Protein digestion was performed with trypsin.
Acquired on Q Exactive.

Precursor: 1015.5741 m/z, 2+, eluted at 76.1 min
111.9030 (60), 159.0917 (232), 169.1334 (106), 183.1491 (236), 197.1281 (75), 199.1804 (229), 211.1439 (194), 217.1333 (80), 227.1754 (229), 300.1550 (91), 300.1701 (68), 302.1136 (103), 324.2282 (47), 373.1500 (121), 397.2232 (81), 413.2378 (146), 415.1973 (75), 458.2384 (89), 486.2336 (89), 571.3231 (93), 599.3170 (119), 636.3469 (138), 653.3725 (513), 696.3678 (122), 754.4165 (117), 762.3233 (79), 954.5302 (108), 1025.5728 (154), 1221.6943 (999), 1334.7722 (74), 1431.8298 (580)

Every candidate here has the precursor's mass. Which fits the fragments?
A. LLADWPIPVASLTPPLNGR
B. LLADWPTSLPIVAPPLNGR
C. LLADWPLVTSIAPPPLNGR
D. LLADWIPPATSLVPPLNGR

Option A.

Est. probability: 0.99
Peak annotations: 159.0917 is immonium W, 169.1334 is int PV-CO, 183.1491 is int PI-CO, 197.1281 is int PV, 199.1804 is a2, 211.1439 is int PI, 227.1754 is b2, 300.1550 is int LAD, 302.1136 is int DW, 373.1500 is int ADW, 397.2232 is int WPI, 413.2378 is b4, 486.2336 is int LADW, 571.3231 is a5, 599.3170 is b5, 636.3469 is y6-NH3, 653.3725 is y6, 696.3678 is b6, 754.4165 is y7, 954.5302 is y9, 1025.5728 is y10, 1221.6943 is y12, 1334.7722 is y13, 1431.8298 is y14